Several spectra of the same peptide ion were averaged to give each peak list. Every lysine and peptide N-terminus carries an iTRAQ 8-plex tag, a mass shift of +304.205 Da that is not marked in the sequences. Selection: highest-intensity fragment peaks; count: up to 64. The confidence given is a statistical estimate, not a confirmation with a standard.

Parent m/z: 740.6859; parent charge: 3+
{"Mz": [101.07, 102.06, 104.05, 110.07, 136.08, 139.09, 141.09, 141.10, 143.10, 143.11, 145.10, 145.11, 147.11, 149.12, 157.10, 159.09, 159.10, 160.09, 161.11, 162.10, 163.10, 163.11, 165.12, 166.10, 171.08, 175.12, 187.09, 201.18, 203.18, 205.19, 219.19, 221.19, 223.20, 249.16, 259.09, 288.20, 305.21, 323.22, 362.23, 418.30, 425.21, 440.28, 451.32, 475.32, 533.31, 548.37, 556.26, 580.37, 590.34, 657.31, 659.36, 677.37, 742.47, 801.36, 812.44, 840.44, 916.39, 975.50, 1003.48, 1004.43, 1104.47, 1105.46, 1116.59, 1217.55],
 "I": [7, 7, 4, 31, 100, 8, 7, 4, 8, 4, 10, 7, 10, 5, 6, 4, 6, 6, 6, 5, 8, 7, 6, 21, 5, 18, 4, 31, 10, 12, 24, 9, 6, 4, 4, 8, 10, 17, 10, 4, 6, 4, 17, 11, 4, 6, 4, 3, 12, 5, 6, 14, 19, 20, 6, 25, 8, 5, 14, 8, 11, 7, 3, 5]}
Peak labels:
y1 +R 175.12
y3 +SY 425.21
y4 +M 556.26
y5 +T 657.31
y7 +GS 801.36
y8 +D 916.39
y10 +TS 1104.47
y11 +L 1217.55
b1 +G 362.23
b2 +I 475.32
b3 +N(deam) 590.34
b4 +S 677.37
b5 +Y 840.44
b7 +YL 1116.59
b4-H2O 659.36
a5 812.44
M immonium 104.05
Y immonium 136.08
tag ion 305.21
y10+i 1105.46
Ranked matches:
- GIN(deam)SYYLTSDGSTMSYR | 99%
Calculated monoisotopic mass: 2219.0359 Da
Matched intensity: 41%
Backbone bonds with an ion: 13 of 16
Protein match: NADH-quinone oxidoreductase subunit C/D (nuoC, P33599)
Protein positions: 538-554
Protein's organism: Escherichia coli

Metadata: The sample was taken from Escherichia coli. Fragmentation mode: HCD.